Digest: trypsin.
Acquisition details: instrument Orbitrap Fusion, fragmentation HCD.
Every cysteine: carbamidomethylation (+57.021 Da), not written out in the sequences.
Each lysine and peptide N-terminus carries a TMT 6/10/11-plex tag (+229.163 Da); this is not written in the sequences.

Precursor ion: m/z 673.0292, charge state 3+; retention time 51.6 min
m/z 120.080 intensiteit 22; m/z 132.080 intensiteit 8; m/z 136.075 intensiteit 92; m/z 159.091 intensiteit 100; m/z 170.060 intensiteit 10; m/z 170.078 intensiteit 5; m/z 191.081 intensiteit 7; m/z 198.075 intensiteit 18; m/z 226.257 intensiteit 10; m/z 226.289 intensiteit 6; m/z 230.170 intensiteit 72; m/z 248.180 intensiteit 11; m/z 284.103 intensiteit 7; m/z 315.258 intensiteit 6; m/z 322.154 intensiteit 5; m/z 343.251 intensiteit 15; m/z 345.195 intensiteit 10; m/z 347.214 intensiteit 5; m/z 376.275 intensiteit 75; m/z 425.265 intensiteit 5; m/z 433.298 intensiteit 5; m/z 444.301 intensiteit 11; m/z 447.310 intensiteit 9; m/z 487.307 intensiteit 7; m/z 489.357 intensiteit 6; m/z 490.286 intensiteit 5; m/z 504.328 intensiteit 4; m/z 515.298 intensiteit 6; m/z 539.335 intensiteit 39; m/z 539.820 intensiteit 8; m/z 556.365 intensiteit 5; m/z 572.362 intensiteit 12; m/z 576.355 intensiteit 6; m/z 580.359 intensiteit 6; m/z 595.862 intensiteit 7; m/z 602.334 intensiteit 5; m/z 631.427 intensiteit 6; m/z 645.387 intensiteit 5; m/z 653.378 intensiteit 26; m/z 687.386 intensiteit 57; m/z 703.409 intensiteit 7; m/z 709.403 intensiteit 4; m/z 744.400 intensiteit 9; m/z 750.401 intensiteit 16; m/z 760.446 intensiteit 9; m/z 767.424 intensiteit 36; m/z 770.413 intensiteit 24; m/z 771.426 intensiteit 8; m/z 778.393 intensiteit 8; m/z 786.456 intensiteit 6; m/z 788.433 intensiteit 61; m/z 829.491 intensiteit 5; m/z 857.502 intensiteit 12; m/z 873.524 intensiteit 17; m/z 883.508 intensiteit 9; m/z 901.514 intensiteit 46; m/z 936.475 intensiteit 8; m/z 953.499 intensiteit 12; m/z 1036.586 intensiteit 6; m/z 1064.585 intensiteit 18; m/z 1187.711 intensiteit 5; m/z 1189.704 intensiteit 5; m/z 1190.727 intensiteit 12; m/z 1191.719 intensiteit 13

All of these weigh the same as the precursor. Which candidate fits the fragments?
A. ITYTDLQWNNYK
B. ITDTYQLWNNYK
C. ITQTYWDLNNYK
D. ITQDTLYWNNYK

D, sequence ITQDTLYWNNYK.

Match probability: 0.99
Ions assigned: Y immonium at 136.075; W immonium at 159.091; cleaved tag at 230.170; a1 at 315.258; b1 at 343.251; y1 at 376.275; b2 at 444.301; y2 at 539.335; b3 at 572.362; y3 at 653.378; b4 at 687.386; y4-NH3 at 750.401; y4 at 767.424; b5-H2O at 770.413; y10-H2O²⁺ at 778.393; b5 at 788.433; a6 at 873.524; b6-H2O at 883.508; b6 at 901.514; y5-NH3 at 936.475; y5 at 953.499; a7 at 1036.586; b7 at 1064.585